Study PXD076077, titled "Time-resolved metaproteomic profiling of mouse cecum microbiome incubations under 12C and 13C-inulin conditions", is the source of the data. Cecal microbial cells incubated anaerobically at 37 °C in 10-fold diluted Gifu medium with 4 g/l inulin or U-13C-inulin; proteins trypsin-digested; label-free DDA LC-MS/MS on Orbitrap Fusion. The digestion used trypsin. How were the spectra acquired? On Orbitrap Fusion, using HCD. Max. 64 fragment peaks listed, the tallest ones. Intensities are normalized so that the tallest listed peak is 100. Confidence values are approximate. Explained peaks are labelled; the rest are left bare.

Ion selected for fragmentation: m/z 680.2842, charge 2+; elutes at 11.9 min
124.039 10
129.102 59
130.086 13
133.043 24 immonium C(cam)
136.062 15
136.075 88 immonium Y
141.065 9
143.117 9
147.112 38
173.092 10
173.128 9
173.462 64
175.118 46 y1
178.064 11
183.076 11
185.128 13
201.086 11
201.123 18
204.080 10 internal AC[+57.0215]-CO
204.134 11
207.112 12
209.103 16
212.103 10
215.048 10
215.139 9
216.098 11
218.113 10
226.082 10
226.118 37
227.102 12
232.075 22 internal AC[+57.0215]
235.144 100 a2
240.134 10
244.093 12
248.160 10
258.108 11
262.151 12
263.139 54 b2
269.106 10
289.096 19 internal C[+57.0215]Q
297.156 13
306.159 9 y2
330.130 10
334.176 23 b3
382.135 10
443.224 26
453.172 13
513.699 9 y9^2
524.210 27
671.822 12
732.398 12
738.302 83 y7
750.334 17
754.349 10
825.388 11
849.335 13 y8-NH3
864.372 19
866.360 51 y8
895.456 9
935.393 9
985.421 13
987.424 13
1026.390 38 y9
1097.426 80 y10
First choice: VYAC[+57.0215]QGGSC[+57.0215]AMR
Certainty: 0.99
Modifications: carbamidomethylation on C4 and carbamidomethylation on C9 | Formula: C53H86N18O18S3 | Precursor mass error: +0.7 ppm | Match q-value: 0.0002 | Precursor neutral mass: 1358.554 Da | Stretches of unproven order: V1-Y2, G6-A10